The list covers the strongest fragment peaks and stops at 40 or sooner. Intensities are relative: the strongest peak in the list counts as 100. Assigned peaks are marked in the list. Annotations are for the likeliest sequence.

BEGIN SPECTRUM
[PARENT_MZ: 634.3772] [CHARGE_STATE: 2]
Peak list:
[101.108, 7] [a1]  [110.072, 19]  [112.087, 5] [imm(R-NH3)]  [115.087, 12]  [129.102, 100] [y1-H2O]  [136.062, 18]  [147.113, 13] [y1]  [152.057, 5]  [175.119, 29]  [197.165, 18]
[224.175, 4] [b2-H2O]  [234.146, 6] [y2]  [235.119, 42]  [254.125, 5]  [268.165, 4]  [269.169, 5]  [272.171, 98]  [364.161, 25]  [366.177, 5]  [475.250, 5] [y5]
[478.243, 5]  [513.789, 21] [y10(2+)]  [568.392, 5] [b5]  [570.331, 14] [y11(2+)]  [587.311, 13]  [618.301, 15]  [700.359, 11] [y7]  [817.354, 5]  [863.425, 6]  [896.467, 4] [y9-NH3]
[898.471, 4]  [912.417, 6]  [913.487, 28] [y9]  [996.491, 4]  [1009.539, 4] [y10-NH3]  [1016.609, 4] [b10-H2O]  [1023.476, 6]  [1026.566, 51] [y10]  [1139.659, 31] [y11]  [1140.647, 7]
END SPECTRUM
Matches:
1. KLIGRPQGPSSK: confident, 99%
Modified residues: none
Elemental formula: C55H98N18O16
Calculated mass: 1266.7408 Da
Precursor mass error: -0.8 ppm
Explained intensity: 47%
Backbone bonds with an ion: 7 of 11
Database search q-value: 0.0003
Protein: RanBD1 domain-containing protein (NCU06644, Q1K6W4)
Protein's organism: Neurospora crassa
Residues the ladder does not order: G4-R5, P6-Q7, G8-S10

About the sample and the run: The sample analysed here came from Neurospora crassa. Sample details: strain: FGSC 2489; genotype: wild type; medium: Vogel's salts, pre-grown on 2% sucrose; treatment: glucomannodextrins; dose: 2 mM; time: 2 minute. Digested with trypsin. The instrument in this experiment was Q Exactive.